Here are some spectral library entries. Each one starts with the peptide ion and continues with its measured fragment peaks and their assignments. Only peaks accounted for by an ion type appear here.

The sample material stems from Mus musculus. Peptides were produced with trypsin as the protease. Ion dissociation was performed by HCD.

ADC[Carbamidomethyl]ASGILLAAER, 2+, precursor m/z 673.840
102.055 0.03 <imm(E)>, 133.043 0.39 <imm(C(cam))>, 143.118 0.03 <int. GI-CO>,
159.076 0.09 <a2>, 171.112 0.04 <int. GI>, 175.120 0.23 <y1>,
187.071 0.13 <b2>, 199.180 0.03 <int. IL-CO>, 204.079 0.12 <int. C[Carbamidomethyl]A-CO>,
227.175 0.03 <int. IL>, 232.075 0.13 <int. C[Carbamidomethyl]A>, 240.134 0.02 <int. SGI-H2O>,
258.144 0.04 <int. SGI>, 276.064 0.09 <int. DC[Carbamidomethyl]>, 287.135 0.03 <y2-NH3>,
304.161 0.07 <y2>, 319.106 0.16 <a3>, 347.101 0.41 <b3>,
358.169 0.03 <y3-NH3>, 371.227 0.03 <int. SGIL>, 375.198 0.15 <y3>,
390.142 0.03 <a4>, 418.137 0.06 <b4>, 446.235 0.34 <y4>,
505.169 0.05 <b5>, 544.184 0.03 <b6-H2O>, 559.319 0.35 <y5>,
562.188 0.05 <b6>, 571.802 0.04 <y11-H2O²⁺>, 655.371 0.03 <y6-NH3>,
657.260 0.03 <b7-H2O>, 665.328 0.03 <prec-NH3²⁺>, 785.488 0.16 <y7>,
842.509 0.55 <y8>, 929.540 1.00 <y9>, 982.557 0.03 <y10-H2O>,
1000.577 0.45 <y10>, 1160.603 0.07 <y11>
Probability: 99%

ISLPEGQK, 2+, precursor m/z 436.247
70.066 0.40 <imm(P)>, 84.045 0.03 <imm(E-H2O)>, 84.081 0.06 <imm(K-NH3)>,
86.097 1.00 <imm(L/I)>, 101.071 0.03 <imm(Q)>, 102.055 0.03 <imm(E)>,
129.102 0.12 <y1-H2O>, 130.086 0.04 <y1-NH3>, 147.112 0.06 <y1>,
173.128 0.06 <a2>, 183.112 0.04 <b2-H2O>, 201.123 0.10 <b2>,
258.145 0.01 <y2-NH3>, 275.171 0.02 <y2>, 279.647 0.04 <y5²⁺>,
296.197 0.03 <b3-H2O>, 314.184 0.01 <y3-H2O>, 332.193 0.05 <y3>,
336.191 0.02 <y6²⁺>, 412.181 0.03 <int. PEGQ>, 461.236 0.02 <y4>,
540.277 0.02 <y5-H2O>, 558.289 0.15 <y5>, 671.366 0.04 <y6>
Probability: 99%

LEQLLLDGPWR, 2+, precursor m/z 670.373
101.071 0.29 <imm(Q)>, 102.055 0.06 <imm(E)>, 159.092 0.05 <imm(W)>,
175.119 0.19 <y1>, 199.180 0.06 <int. LL-CO>, 214.155 0.12 <int. QL-CO>,
215.139 0.34 <a2>, 227.176 0.08 <int. LL>, 240.097 0.08 <int. EQ-H2O>,
242.149 0.15 <int. QL>, 243.133 0.33 <b2>, 258.108 0.11 <int. EQ>,
353.184 0.10 <b3-H2O>, 355.235 0.06 <int. QLL>, 371.192 0.61 <b3>,
456.285 0.06 <a4>, 458.253 0.07 <y3>, 466.265 0.05 <b4-H2O>,
484.277 0.18 <b4>, 498.247 0.04 <y4-NH3>, 515.272 1.00 <y4>,
540.303 0.17 <y9-H2O²⁺>, 630.298 0.39 <y5>, 725.373 0.03 <y6-H2O>,
743.383 0.59 <y6>, 856.467 0.58 <y7>, 969.551 0.33 <y8>,
1080.585 0.08 <y9-NH3>, 1097.611 0.18 <y9>
Probability: 99%

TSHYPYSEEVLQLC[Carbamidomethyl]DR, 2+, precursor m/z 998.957
175.119 0.05 <y1>, 273.135 0.07 <int. HY-CO>, 301.129 0.12 <int. HY>,
308.135 0.14 <b3-H2O>, 326.146 0.49 <b3>, 388.158 0.01 <int. SHY>,
450.178 0.03 <y3>, 461.215 0.17 <a4>, 471.196 0.02 <b4-H2O>,
489.210 0.30 <b4>, 563.258 0.03 <y4>, 586.261 0.01 <b5>,
691.318 0.04 <y5>, 705.312 0.01 <int. PYSEEV>, 749.326 0.02 <b6>,
754.859 0.02 <y12²⁺>, 804.407 0.05 <y6>, 836.386 0.05 <y13²⁺>,
903.468 0.03 <y7>, 904.919 0.08 <y14²⁺>, 989.964 0.03 <prec-H2O²⁺>,
990.465 0.04 <prec-H2O²⁺+i>, 1032.517 0.04 <y8>, 1094.451 0.02 <b9>,
1161.554 0.04 <y9>, 1193.505 0.02 <b10>, 1248.592 0.06 <y10>,
1306.589 0.01 <b11>, 1411.651 0.06 <y11>, 1434.638 0.02 <b12>,
1491.689 0.03 <y12-NH3>, 1508.708 1.00 <y12>, 1671.768 0.14 <y13>
Probability: 99%